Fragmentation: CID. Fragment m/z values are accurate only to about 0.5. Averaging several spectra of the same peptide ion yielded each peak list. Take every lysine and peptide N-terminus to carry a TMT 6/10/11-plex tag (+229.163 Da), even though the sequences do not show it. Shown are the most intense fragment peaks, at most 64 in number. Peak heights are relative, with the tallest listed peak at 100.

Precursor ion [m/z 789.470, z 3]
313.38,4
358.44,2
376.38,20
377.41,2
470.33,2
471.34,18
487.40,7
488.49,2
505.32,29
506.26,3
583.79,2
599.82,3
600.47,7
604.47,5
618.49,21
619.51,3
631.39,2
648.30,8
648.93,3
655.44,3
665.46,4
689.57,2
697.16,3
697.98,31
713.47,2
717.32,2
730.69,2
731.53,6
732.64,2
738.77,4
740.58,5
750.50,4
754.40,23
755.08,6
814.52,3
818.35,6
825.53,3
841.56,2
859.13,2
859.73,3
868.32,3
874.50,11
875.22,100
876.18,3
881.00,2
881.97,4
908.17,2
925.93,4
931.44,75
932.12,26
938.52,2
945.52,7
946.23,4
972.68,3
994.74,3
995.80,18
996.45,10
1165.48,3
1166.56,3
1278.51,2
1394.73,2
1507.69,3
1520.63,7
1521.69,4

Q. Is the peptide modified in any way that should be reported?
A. No, nothing to report.

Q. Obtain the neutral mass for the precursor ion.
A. Neutral mass = 3 × (m/z − 1.00728) = 2365.388 Da.

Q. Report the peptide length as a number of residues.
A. Residues: 18.

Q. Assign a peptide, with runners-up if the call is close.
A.
  GAIPSLPTEAEVLQLIEK (confident)

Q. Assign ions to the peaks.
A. 376.38 (y1); 377.41 (y1 isotope); 471.34 (b3); 505.32 (y2); 506.26 (y2 isotope); 583.79 (b10++); 600.47 (y3-H2O); 618.49 (y3); 619.51 (y3 isotope); 648.30 (b11++); 655.44 (b5); 697.98 (b12++); 731.53 (y4); 732.64 (y4 isotope); 750.50 (b6-H2O); 754.40 (b13++); 859.73 (y5); 875.22 (b15++); 931.44 (b16++); 972.68 (y6); 996.45 (b17++ or y16-H2O++); 1166.56 (b10); 1394.73 (b12)

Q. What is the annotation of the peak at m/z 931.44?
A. mz=931.44; ion=b16++; description=the first 16 residues (GAIPSLPTEAEVLQLI), charge 2+

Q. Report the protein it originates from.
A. Fructokinase-1 (FRK1, Q6XZ79), residues 305 to 322.